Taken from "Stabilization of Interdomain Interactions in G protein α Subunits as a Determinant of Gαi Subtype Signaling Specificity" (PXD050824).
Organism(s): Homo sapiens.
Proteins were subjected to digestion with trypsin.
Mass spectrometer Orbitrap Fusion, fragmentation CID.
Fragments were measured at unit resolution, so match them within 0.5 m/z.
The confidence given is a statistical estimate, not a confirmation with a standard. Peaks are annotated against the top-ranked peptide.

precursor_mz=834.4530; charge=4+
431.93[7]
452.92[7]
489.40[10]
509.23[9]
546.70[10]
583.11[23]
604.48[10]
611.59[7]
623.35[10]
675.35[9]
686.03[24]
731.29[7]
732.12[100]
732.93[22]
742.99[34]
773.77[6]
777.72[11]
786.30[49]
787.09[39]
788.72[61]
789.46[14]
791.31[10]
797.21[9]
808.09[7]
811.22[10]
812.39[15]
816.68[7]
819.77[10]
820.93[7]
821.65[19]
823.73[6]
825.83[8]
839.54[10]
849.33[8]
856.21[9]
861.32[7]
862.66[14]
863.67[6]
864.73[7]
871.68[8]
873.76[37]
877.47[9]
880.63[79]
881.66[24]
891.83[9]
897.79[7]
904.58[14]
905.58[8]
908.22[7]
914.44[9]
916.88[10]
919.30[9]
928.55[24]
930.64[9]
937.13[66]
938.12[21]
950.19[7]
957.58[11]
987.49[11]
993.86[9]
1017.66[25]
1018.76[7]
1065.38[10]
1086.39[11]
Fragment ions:
| m/z | ion |
|---|---|
| 431.93 | y3++ |
| 489.40 | y4++ |
| 604.48 | y6++ |
| 623.35 | b3 |
| 686.03 | y7++ |
| 732.12 | b11++ |
| 742.99 | y8++ |
| 786.30 | y9++ |
| 788.72 | b12++ |
| 791.31 | b5 |
| 862.66 | y3 |
| 863.67 | y3 iso1 |
| 871.68 | y11-H2O++ |
| 873.76 | b14-H2O++ |
| 880.63 | y11++ |
| 904.58 | b6 |
| 905.58 | b6 iso1 |
| 937.13 | y12++ |
| 993.86 | y13++ |
| 1017.66 | b7 |
| 1018.76 | b7 iso1 |
| 1086.39 | y15++ |
Possible sequences: {"(tmt)-MYVPALIFGQLLTSSNYDDDEK(tmt)K(tmt)": "99%"}
Chemical formula: C143[13C]12H243N30[15N]3O45S | Theoretical neutral mass: 3333.7775 Da | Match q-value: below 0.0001 | From protein: DNA topoisomerase 2-alpha (TOP2A, P11388) | Organism: Homo sapiens | Neutral mass: 3333.783 Da | Stretches of unproven order: M1-V3, P4-A5, G9-Q10, T13-S14, E21-K23